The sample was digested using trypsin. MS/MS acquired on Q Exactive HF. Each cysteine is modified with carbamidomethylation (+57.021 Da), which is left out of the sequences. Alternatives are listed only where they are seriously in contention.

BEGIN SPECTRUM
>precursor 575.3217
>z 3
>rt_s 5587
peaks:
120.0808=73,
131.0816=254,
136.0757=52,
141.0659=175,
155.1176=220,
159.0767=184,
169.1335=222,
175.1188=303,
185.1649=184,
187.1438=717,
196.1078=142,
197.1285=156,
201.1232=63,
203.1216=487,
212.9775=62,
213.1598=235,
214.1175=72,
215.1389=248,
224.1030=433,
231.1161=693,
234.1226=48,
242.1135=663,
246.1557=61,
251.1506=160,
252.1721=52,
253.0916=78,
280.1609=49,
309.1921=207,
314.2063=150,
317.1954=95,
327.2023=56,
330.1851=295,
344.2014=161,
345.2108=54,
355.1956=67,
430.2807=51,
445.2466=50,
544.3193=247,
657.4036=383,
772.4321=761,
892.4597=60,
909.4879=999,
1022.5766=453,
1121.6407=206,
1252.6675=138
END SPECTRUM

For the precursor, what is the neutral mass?
1722.943 Da, obtained as 3 × (m/z − 1.00728).

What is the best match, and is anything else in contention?
- GTTIVMVLHDLNLAAR: very high

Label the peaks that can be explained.
y1 = 175.1188, y2 = 246.1557, y3 = 317.1954, y4 = 430.2807, y5 = 544.3193, y6 = 657.4036, y7 = 772.4321, y8 = 909.4879, y9 = 1022.5766, y10 = 1121.6407, y11 = 1252.6675, b2 = 159.0767, y8-NH3 = 892.4597, b2-H2O = 141.0659, b3-H2O = 242.1135, b4-H2O = 355.1956, a2 = 131.0816, int IV-CO = 185.1649, int TI-CO = 187.1438, int TI-H2O = 197.1285, int VM-CO = 203.1216, int IV = 213.1598, int TI = 215.1389, int VM = 231.1161, int LH = 251.1506, int HD = 253.0916, int TIV = 314.2063, int VMV = 330.1851, int IVM = 344.2014, int TIVM = 445.2466

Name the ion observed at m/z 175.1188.
Identity of m/z 175.1188: y1 - the last residue (R), charge 1+.

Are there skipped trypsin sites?
No, none.

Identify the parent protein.
ABC transporter ATP-binding protein (NMQ05_01610, A0ACD4B6V6, Microbacterium maritypicum), residues 193 to 208; number of other genes with the same peptide: 2.